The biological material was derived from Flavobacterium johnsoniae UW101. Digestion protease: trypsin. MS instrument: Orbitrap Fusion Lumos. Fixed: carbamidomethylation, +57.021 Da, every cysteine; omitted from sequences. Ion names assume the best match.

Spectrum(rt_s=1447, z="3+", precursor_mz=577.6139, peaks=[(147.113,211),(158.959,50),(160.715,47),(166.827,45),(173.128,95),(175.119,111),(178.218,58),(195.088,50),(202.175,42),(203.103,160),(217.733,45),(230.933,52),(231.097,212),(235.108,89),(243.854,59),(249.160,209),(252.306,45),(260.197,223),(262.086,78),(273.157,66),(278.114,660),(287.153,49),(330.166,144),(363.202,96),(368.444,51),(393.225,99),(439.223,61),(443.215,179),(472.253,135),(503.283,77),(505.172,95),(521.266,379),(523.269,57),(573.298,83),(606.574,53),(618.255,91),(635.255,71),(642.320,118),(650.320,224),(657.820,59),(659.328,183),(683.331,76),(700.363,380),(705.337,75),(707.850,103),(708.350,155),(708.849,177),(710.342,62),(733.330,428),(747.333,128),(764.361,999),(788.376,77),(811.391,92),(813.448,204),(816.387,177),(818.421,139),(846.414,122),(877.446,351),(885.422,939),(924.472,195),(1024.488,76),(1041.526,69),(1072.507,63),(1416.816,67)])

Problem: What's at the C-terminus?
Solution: R, that is, arginine.

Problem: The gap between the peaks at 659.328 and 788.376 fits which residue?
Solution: Here the gap is 129.048, a match for glutamate (E) with its residue mass of 129.043.

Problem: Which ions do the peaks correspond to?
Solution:
175.119	y(1)
393.225	y(3)
659.328	y(5)
330.166	y(5)²⁺
788.376	y(6)
885.422	y(7)
443.215	y(7)²⁺
472.253	b(4)
573.298	b(5)
287.153	b(5)²⁺
733.330	b(6)
846.414	b(7)
1072.507	b(9)
705.337	b(12)²⁺
818.421	a(7)

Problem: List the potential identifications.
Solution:
1. RVTDTCIPEHEAFR (0.99)

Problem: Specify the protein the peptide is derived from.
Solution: Deoxyhypusine synthase (Fjoh_2810, A5FG35), residues 111 to 124.

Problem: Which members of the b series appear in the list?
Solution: b4, b5, b6, b7, b9 and b12.

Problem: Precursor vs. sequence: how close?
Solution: A theoretical m/z of 577.6141 puts the error at -0.4 ppm.